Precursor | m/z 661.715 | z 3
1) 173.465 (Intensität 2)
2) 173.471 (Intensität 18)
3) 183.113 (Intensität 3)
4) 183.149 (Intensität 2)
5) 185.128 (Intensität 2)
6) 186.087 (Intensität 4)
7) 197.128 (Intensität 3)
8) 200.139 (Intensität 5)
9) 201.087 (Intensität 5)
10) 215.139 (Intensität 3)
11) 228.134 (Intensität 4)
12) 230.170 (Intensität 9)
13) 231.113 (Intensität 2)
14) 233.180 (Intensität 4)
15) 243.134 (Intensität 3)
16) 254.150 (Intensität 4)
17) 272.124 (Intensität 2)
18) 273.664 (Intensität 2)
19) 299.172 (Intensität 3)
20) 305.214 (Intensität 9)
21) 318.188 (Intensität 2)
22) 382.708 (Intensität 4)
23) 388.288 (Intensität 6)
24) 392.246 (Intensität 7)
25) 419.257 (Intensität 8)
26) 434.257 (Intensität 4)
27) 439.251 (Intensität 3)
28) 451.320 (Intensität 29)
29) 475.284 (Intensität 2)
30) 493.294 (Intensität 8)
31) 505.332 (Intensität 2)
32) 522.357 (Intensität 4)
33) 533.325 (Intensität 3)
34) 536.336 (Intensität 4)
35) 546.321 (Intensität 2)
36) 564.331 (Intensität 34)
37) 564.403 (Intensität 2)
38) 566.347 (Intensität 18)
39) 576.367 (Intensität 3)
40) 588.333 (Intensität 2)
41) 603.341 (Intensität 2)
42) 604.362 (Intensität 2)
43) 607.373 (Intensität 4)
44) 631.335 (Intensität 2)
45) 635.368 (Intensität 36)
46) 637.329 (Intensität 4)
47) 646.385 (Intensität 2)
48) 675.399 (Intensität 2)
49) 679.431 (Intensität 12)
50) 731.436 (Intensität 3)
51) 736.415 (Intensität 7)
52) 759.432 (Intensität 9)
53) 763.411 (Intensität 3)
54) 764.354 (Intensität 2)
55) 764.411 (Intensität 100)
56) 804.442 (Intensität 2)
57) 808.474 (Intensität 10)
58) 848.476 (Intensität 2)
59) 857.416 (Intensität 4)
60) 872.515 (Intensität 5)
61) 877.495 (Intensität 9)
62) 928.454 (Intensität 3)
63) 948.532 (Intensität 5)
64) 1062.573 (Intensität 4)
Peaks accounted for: internal IA at 185.128 | internal AN at 186.087 | internal NI-CO at 200.139 | internal AE at 201.087 | internal EI-CO at 215.139 | internal NI at 228.134 | internal EI at 243.134 | internal AAE at 272.124 | internal IAN at 299.172 | whole tag at 305.214 | b_1 at 392.246 | y_1 at 451.320 | b_2-H2O at 475.284 | b_2 at 493.294 | a_3 at 536.336 | b_3-H2O at 546.321 | b_3 at 564.331 | y_2 at 566.347 | a_4 at 607.373 | b_4 at 635.368 | y_3 at 679.431 | a_5 at 736.415 | b_5 at 764.411 | y_4 at 808.474 | b_6 at 877.495 | b_7 at 948.532 | b_8 at 1062.573
Hits:
1. [+304.2054]-STAAEIANIELDK[+304.2054]: confident, 99%
Calculated monoisotopic mass: 1982.1145 Da
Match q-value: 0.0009
Source protein: Protein SSD1 (SSD1, P24276)
Residues: 1146-1158
Protein's organism: Saccharomyces cerevisiae

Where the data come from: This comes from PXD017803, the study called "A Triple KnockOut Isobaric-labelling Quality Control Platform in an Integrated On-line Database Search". Species: Saccharomyces cerevisiae. Yeast digests labelled with TMTpro following the SL-TMT protocol; analysed on Orbitrap Fusion/Fusion Lumos by real-time search SPS-MS3 or high-resolution MS2. Digestion: trypsin. Fragmentation mode: HCD.